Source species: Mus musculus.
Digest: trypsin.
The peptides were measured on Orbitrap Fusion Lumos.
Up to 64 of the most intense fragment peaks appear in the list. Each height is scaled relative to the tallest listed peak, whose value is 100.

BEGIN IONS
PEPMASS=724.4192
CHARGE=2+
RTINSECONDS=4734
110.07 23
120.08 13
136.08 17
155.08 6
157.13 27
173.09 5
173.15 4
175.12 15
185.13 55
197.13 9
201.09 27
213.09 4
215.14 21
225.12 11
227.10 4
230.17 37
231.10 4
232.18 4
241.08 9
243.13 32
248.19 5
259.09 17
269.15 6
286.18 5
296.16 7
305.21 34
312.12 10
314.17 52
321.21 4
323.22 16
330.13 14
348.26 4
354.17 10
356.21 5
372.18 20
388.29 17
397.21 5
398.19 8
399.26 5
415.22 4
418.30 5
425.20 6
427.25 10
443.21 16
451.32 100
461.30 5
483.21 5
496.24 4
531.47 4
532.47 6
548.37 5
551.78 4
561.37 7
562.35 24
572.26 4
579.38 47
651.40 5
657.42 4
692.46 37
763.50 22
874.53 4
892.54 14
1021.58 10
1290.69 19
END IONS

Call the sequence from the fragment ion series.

The precursor at m/z 724.4192 with charge 2+ has a neutral mass of 1446.824 Da.

y ladder (C-terminus first), start = water + proton (19.018):
y1 451.32: +432.30 = K(+304.21)
y2 579.38: +128.06 = Q
y3 692.46: +113.08 = L/I
y4 763.50: +71.04 = A
y5 892.54: +129.04 = E
y6 1021.58: +129.04 = E
How far from the last y ion to MH+? 426.25 = a gap, not read here

The b-ion series, read from the N-terminus, with a start of 1.007 (one proton):
b2 185.13: +184.12 = maybe A + L/I; order not shown
b3 314.17: +129.04 = E
b4 427.25: +113.08 = L/I

These steps get as far as [184.12 Da]ELEEALQK[+304.2071], leaving the gaps open. L stands for leucine or isoleucine, which have the same mass.

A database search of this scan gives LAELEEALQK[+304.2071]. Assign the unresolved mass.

184.12 Da is LA, whose residues add up to 184.121.
The whole peptide comes to 1446.825 Da, against 1446.824 measured.

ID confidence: 99%
Peak labels: 157.13 a2, 173.09 internal-AE-28, 185.13 b2, 201.09 internal-AE, 215.14 internal-EL-28, 225.12 internal-EL-18, 231.10 internal-EE-28, 241.08 internal-EE-18, 243.13 internal-EL, 259.09 internal-EE, 286.18 a3, 296.16 b3-18, 305.21 tag ion, 312.12 internal-EEA-18, 314.17 b3, 330.13 internal-EEA, 354.17 internal-ELE-18, 372.18 internal-ELE, 399.26 a4, 427.25 b4, 443.21 internal-AELE, 451.32 y1, 561.37 y2-18, 562.35 y2-17, 579.38 y2, 692.46 y3, 763.50 y4, 874.53 y5-18, 892.54 y5, 1021.58 y6